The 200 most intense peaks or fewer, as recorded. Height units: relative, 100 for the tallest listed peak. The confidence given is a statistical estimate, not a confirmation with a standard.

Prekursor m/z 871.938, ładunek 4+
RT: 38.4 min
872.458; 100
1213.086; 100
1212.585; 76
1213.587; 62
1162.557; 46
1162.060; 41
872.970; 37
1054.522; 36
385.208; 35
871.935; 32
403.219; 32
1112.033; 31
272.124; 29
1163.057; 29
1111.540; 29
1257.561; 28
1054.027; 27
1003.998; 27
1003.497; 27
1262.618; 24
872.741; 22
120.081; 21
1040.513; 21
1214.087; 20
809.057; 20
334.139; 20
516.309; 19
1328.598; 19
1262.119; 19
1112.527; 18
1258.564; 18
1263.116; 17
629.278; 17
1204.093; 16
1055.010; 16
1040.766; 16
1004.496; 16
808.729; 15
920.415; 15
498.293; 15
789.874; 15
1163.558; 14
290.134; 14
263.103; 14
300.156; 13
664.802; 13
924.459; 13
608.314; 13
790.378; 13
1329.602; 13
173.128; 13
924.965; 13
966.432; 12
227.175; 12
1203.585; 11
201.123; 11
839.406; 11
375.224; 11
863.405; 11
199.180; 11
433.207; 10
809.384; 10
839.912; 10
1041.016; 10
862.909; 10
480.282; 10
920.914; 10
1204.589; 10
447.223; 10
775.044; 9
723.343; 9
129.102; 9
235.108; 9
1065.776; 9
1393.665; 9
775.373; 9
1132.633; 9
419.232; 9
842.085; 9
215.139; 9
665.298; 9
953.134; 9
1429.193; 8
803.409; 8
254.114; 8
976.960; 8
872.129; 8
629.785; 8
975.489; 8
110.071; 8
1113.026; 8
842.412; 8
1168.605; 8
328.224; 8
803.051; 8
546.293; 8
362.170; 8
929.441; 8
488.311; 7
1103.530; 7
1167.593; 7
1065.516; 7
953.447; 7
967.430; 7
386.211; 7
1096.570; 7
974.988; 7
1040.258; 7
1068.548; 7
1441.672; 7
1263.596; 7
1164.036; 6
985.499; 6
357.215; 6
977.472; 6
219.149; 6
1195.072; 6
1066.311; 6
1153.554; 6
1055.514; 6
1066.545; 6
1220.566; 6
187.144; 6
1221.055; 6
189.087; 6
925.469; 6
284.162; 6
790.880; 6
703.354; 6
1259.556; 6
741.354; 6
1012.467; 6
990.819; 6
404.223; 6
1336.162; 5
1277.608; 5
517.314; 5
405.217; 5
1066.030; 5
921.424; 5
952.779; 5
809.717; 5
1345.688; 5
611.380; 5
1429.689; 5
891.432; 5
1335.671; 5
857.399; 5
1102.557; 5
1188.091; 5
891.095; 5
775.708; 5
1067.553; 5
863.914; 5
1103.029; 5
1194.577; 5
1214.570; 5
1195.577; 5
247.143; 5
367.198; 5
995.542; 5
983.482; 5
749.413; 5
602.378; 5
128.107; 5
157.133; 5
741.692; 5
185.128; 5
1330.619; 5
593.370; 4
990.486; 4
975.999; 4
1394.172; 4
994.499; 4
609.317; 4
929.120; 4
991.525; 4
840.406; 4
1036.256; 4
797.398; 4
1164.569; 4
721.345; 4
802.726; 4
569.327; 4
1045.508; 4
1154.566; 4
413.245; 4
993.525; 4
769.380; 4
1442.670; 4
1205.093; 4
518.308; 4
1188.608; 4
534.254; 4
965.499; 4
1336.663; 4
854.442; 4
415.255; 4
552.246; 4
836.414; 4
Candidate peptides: {"TSTIILADFVTTDTGTGIVHIAPGHGADDYNVGR": "99%"}
Modified residues: none
Calculated mass: 3483.7270 Da
Matched intensity: 67%
Backbone bonds with an ion: 24 of 33
Protein: Isoleucine--tRNA ligase (ileS, B2UM84)
Location: 310-343
Organism: Akkermansia muciniphila
Observed mass: 3483.723 Da
Order not shown by the fragments: T1-S2, G17-I18, P23-G24, G26-D28, Y30-R34
Annotated peaks: 608.314 = y5; 723.343 = y6; 362.170 = y6²⁺; 966.432 = y9; 552.246 = y10²⁺; 1257.561 = y12; 629.278 = y12²⁺; 1328.598 = y13; 664.802 = y13²⁺; 1441.672 = y14; 721.345 = y14²⁺; 789.874 = y15²⁺; 839.406 = y16²⁺; 924.459 = y18²⁺; 974.988 = y19²⁺; 1003.497 = y20²⁺; 1054.027 = y21²⁺; 1111.540 = y22²⁺; 741.354 = y22³⁺; 1162.060 = y23²⁺; 775.044 = y23³⁺; 1212.585 = y24²⁺; 808.729 = y24³⁺; 1262.119 = y25²⁺; 1335.671 = y26²⁺; 929.120 = y27³⁺; 952.779 = y28³⁺; 990.486 = y29³⁺; 189.087 = b2; 290.134 = b3; 403.219 = b4; 516.309 = b5; 994.499 = y20-H2O²⁺; 1045.508 = y21-NH3²⁺; 1103.029 = y22-NH3²⁺; 1153.554 = y23-NH3²⁺; 1203.585 = y24-H2O²⁺; 272.124 = b3-H2O; 385.208 = b4-H2O; 498.293 = b5-H2O; 611.380 = b6-H2O; 375.224 = a4; 488.311 = a5; 871.935 = precursor⁴⁺; 157.133 = int. LA-CO; 173.128 = int. VT-CO; 185.128 = int. LA; 187.144 = int. TI-CO; 199.180 = int. II-CO; 201.123 = int. VT; 215.139 = int. TI; 219.149 = int. FV-CO; 227.175 = int. II; 235.108 = int. DF-CO; 247.143 = int. FV; 263.103 = int. DF; 300.156 = int. LAD; 328.224 = int. TII; 334.139 = int. ADF; 415.255 = int. STII; 433.207 = int. ADFV; 447.223 = int. LADF; 110.071 = H immonium; 120.081 = F immonium; 386.211 = b4-H2O M+1; 404.223 = b4 M+1; 517.314 = b5 M+1; 609.317 = y5 M+1; 629.785 = y12²⁺ M+1; 665.298 = y13²⁺ M+1; 741.692 = y22³⁺ M+1; 775.373 = y23³⁺ M+1; 775.708 = y23³⁺ M+2; 790.378 = y15²⁺ M+1; 790.880 = y15²⁺ M+2; 809.057 = y24³⁺ M+1; 839.912 = y16²⁺ M+1; 840.406 = y16²⁺ M+2; 924.965 = y18²⁺ M+1; 925.469 = y18²⁺ M+2; 967.430 = y9 M+1; 975.489 = y19²⁺ M+1; 975.999 = y19²⁺ M+2; 990.819 = y29³⁺ M+1; 1003.998 = y20²⁺ M+1; 1004.496 = y20²⁺ M+2; 1054.522 = y21²⁺ M+1; 1103.530 = y22-NH3²⁺ M+1; 1112.033 = y22²⁺ M+1; 1112.527 = y22²⁺ M+2; 1113.026 = y22²⁺ M+3; 1162.557 = y23²⁺ M+1; 1163.057 = y23²⁺ M+2; 1163.558 = y23²⁺ M+3; 1204.093 = y24-H2O²⁺ M+1; 1204.589 = y24-H2O²⁺ M+2; 1205.093 = y24-H2O²⁺ M+3; 1213.086 = y24²⁺ M+1; 1213.587 = y24²⁺ M+2; 1214.087 = y24²⁺ M+3; 1258.564 = y12 M+1; 1262.618 = y25²⁺ M+1; 1263.116 = y25²⁺ M+2; 1329.602 = y13 M+1; 1336.162 = y26²⁺ M+1; 1336.663 = y26²⁺ M+2; 1442.670 = y14 M+1

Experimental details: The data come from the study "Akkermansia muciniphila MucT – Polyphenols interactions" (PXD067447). Source species: Akkermansia muciniphila ATCC BAA-835. Sample conditions: strain: MucT (ATCC BAA-835); material: cells; medium: basal medium; treatment: vehicle control; time: 12 h. Enzyme used for proteolysis: trypsin. Spectra from Orbitrap Exploris 480, fragmentation method HCD.